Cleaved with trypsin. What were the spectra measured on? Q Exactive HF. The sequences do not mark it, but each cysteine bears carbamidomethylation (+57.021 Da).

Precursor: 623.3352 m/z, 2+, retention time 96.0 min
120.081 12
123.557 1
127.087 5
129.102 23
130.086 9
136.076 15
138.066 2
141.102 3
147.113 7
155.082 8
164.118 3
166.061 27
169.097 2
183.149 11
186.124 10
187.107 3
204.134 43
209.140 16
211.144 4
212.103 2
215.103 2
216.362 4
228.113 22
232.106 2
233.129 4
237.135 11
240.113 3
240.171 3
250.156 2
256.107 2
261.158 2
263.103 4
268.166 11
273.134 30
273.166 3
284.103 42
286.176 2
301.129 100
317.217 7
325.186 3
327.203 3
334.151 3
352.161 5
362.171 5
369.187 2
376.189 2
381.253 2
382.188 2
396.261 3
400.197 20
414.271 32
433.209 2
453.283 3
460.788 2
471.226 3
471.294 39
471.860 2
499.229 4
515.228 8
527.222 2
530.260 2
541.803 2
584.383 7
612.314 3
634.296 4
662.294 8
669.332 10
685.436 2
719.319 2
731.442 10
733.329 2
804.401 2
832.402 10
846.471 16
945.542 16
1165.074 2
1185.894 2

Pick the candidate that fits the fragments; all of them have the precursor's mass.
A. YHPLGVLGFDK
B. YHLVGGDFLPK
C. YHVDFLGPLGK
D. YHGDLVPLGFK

Chosen: C (YHVDFLGPLGK). Compare the matched b and y ions: 4 for A, 4 for B, 15 for C and 4 for D.

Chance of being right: 99%
Peak assignments: immonium F at 120.08; internal GP-CO at 127.09; y1-H2O at 129.10; y1-NH3 at 130.09; immonium Y at 136.08; y1 at 147.11; internal GP at 155.08; internal PL-CO at 183.15; y2-H2O at 186.12; y2-NH3 at 187.11; y2 at 204.13; internal HV-CO at 209.14; internal PL at 211.14; internal VD at 215.10; internal HV at 237.14; internal FL at 261.16; internal DF at 263.10; internal LGP at 268.17; a2 at 273.13; b2 at 301.13; y3 at 317.22; internal GPLG at 325.19; internal HVD at 352.16; internal VDF at 362.17; internal DFL at 376.19; internal LGPL at 381.25; b3-H2O at 382.19; y4-H2O at 396.26; b3 at 400.20; y4 at 414.27; internal DFLG at 433.21; y5 at 471.29; internal HVDF at 499.23; b4 at 515.23; y10 2+ at 541.80; y6 at 584.38; a5 at 634.30; b5 at 662.29; y7 at 731.44; a7 at 804.40; b7 at 832.40; y8 at 846.47; y9 at 945.54